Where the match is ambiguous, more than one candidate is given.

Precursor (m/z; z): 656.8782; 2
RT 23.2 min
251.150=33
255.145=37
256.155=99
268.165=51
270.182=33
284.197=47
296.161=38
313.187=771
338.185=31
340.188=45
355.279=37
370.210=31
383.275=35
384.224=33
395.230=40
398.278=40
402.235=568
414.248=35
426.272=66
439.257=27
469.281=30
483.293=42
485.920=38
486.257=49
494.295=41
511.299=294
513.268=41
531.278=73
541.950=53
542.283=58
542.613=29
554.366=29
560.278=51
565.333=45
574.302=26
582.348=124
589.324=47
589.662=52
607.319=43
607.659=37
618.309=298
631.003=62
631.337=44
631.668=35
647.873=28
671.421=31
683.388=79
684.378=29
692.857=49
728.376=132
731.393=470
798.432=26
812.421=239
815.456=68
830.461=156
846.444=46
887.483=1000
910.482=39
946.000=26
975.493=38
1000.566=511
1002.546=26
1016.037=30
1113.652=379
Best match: AQLLGVISEPASK
Assignment confidence: very high
Chemical formula: C58H101N15O19 | Precursor error: +1.5 ppm | Bond coverage: 8 of 12 | Protein match: Large ribosomal subunit protein uL10 (rplJ, Q1D7U5) | Position in protein: 136-148 | Protein's organism: Myxococcus xanthus | Neutral mass: 1311.742 Da | Residues the ladder does not order: A1-Q2, P10-K13
Marked peaks: 402.24 [y4]; 531.28 [y5]; 618.31 [y6]; 731.39 [y7]; 830.46 [y8]; 887.48 [y9]; 1000.57 [y10]; 1113.65 [y11]; 313.19 [b3]; 426.27 [b4]; 483.29 [b5]; 384.22 [y4-H2O]; 513.27 [y5-H2O]; 296.16 [b3-NH3]; 565.33 [b6-NH3]; 398.28 [a4]; 647.87 [p-H2O++]; 270.18 [LGV internal]; 284.20 [LLG internal]
Probably mixed in: RGQGPETTIVHHAAPAPVAASVGVEYTAPAAPR, 5+, precursor 656.54. Ions: 414.25 [y4]; 511.30 [y5]; 683.39 [y7]; 846.44 [y8]; 975.49 [y9]

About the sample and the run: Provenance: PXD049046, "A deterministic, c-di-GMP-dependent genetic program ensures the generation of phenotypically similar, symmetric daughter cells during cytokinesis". Taxonomy: Myxococcus xanthus. Sample details: material: cells; treatment: biotin 100 µM and cephalexin 35 µg/ml; time: 4 h; medium: 1% CTT liquid medium; extract: streptavidin enrichment of biotinylated proteins, on-bead tryptic digest. The digesting enzyme was trypsin. Fragmentation was carried out by HCD, with Orbitrap Exploris 480 as the instrument.